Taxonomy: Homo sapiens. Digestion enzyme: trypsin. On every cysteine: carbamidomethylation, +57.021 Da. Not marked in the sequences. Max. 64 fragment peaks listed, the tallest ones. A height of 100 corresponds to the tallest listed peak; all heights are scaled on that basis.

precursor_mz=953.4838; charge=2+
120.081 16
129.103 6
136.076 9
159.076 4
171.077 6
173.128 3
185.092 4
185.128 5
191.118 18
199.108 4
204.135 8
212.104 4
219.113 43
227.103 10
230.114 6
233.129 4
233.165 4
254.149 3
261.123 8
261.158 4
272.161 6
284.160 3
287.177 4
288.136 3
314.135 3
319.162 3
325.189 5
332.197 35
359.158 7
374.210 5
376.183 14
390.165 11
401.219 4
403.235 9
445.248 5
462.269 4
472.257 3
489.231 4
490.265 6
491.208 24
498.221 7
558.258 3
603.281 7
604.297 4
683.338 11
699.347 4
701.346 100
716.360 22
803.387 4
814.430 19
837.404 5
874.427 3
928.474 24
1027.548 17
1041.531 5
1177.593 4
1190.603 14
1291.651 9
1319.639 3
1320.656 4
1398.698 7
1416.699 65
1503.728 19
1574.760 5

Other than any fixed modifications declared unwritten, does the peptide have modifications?
Yes, it bears deamidation on N14 and deamidation on N16.

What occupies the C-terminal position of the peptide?
That is lysine (K).

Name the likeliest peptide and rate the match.
AFLASPEYVNLPIN[Deamidated]GN[Deamidated]GK [high, 99%]

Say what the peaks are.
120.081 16 immonium F
129.103 6 y1-H2O
136.076 9 immonium Y
159.076 4 AS internal
171.077 6 ?
173.128 3 ?
185.092 4 SP internal
185.128 5 LA internal
191.118 18 a2
199.108 4 PE-CO internal
204.135 8 y2
212.104 4 ?
219.113 43 b2
227.103 10 PE internal
230.114 6 ?
233.129 4 ?
233.165 4 FL-CO internal
254.149 3 LAS-H2O internal
261.123 8 ?
261.158 4 FL internal
272.161 6 LAS internal
284.160 3 ?
287.177 4 ?
288.136 3 ?
314.135 3 SPE internal
319.162 3 y3
325.189 5 NLP internal
332.197 35 b3
359.158 7 y4-NH3
374.210 5 ?
376.183 14 y4
390.165 11 PEY internal
401.219 4 ?
403.235 9 b4
445.248 5 ?
462.269 4 a5
472.257 3 b5-H2O
489.231 4 PEYV internal
490.265 6 b5
491.208 24 y5
498.221 7 PIN[Deamidated]GN[Deamidated] internal
558.258 3 ?
603.281 7 PEYVN internal
604.297 4 y6
683.338 11 ?
699.347 4 ?
701.346 100 y7
716.360 22 b7
803.387 4 ?
814.430 19 y8
837.404 5 ?
874.427 3 ?
928.474 24 y9
1027.548 17 y10
1041.531 5 ?
1177.593 4 ?
1190.603 14 y11
1291.651 9 ?
1319.639 3 y12
1320.656 4 ?
1398.698 7 y13-H2O
1416.699 65 y13
1503.728 19 y14
1574.760 5 y15

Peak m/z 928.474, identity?
At m/z 928.474: y9, corresponding to the last 9 residues (NLPINGNGK), charge 1+.

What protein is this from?
Glutathione S-transferase P (GSTP1, P09211), residues 192 to 209.